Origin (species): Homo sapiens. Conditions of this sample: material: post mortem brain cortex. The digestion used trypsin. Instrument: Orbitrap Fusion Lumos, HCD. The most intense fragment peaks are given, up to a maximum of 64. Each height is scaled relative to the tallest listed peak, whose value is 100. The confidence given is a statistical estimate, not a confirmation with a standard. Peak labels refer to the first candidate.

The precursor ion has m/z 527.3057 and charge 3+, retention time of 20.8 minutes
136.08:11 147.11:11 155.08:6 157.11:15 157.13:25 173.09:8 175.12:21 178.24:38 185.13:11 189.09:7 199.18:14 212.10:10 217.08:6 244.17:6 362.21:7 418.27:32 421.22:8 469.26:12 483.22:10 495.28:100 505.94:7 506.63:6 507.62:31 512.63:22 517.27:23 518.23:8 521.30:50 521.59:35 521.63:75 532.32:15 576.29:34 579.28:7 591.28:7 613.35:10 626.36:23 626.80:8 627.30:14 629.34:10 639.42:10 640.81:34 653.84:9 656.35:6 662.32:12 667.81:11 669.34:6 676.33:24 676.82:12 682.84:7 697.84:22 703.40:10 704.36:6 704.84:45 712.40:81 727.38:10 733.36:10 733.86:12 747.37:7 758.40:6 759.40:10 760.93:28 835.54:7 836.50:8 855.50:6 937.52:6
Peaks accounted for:
712.40 → y14²⁺
521.63 → parent-NH3³⁺
521.30 → parent-H2O³⁺
626.36 → b6
517.27 → y5
175.12 → y1
532.32 → b10²⁺
157.11 → y1-H2O
469.26 → y9-NH3²⁺
703.40 → b14²⁺
727.38 → y7-NH3
613.35 → y12²⁺
836.50 → b8
362.21 → b7²⁺
937.52 → y9-NH3
656.35 → y6-NH3
Peptide matches:
  RPTLSAPLARPTSGR (confidence 99%)
Modifications: none
Monoisotopic mass: 1578.8954 Da
Explained intensity: 32%
Bond coverage: 7 of 14
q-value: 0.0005
Stretches of unproven order: P2-T3, L4-A6, A9-R10, P11-G14